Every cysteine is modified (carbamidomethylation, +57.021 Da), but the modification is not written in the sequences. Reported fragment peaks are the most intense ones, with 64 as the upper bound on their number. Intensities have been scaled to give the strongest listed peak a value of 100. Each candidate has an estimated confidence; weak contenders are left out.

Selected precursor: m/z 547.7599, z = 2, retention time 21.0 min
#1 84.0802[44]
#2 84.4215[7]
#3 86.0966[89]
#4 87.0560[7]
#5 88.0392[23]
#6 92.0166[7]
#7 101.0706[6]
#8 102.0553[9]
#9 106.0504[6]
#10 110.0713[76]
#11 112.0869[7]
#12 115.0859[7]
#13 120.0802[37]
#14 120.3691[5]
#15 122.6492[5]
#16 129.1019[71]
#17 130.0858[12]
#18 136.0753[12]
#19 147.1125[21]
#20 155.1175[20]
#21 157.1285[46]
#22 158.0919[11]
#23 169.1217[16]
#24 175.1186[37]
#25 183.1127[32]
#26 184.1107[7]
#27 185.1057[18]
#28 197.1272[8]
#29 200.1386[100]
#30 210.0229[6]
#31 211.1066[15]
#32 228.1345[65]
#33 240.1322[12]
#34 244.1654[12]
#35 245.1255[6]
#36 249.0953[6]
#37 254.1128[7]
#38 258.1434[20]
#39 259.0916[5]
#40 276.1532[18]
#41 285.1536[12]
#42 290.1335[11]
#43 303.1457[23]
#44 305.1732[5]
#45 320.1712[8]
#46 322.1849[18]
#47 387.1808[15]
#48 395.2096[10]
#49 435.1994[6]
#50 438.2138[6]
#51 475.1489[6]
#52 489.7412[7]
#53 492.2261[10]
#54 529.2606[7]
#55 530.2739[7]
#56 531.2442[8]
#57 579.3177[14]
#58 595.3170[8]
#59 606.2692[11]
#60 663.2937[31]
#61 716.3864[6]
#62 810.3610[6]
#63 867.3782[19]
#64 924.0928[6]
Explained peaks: 147.1125: y1, 276.1532: y2, 492.2261: y4, 606.2692: y6, 663.2937: y7, 810.3610: y8, 867.3782: y9, 228.1345: b2, 285.1536: b3, 129.1019: y1-H2O, 130.0858: y1-NH3, 258.1434: y2-H2O, 387.1808: y3-H2O, 531.2442: y5-H2O, 211.1066: b2-NH3, 87.0560: a1, 200.1386: a2, 259.0916: internal EE, 84.0802: immonium K-NH3, 86.0966: immonium L/I, 102.0553: immonium E, 120.0802: immonium F
Leading candidate: NLGFGGGSEEK
Posterior probability: 0.99
Elemental formula: C46H71N13O18; Explained intensity: 53%; Bonds covered: 7 of 10; Taxon: Mus musculus; Precursor neutral mass: 1093.505 Da; Residues whose order the peaks leave open: N1-L2, S8-E9

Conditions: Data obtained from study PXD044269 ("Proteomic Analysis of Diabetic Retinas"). Organism: Mus musculus. Digestion enzyme: trypsin. The mass spectrometer was LTQ Orbitrap Velos.